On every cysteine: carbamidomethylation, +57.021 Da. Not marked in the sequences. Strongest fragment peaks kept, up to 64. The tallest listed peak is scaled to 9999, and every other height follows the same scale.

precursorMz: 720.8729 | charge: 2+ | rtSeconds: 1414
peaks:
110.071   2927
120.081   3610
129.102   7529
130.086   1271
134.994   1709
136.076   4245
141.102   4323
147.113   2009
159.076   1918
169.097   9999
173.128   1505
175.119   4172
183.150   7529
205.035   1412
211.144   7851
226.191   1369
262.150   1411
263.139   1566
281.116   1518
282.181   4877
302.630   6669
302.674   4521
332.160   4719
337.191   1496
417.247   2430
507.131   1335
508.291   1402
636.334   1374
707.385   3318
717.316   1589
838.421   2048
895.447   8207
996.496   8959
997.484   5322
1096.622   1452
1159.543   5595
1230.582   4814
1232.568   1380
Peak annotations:
  175.119 y1
  262.150 y2
  508.291 y4
  636.334 y5
  707.385 y6
  838.421 y7
  895.447 y8
  996.496 y9
  1159.543 y10
  1230.582 y11
  211.144 b2
  282.181 b3
  183.150 a2
  141.102 internal PA-CO
  159.076 internal TG
  169.097 internal PA
  332.160 internal PAY
  120.081 immonium F
  136.076 immonium Y
Candidate: LPAYTGMAQFVSR
Assignment confidence: 99%
Elemental formula: C65H101N17O18S
Theoretical neutral mass: 1439.7231 Da
Mass error: +5.6 ppm
Explained intensity: 65%
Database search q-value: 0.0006
Precursor neutral mass: 1439.731 Da

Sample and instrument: The sample comes from Brachypodium distachyon. Experimental condition: material: leaf; health: healthy; extract: co-immunoprecipitation eluate, in-gel trypsin digest. enzyme=trypsin. Tandem mass spectra were obtained on Q Exactive HF by means of HCD fragmentation.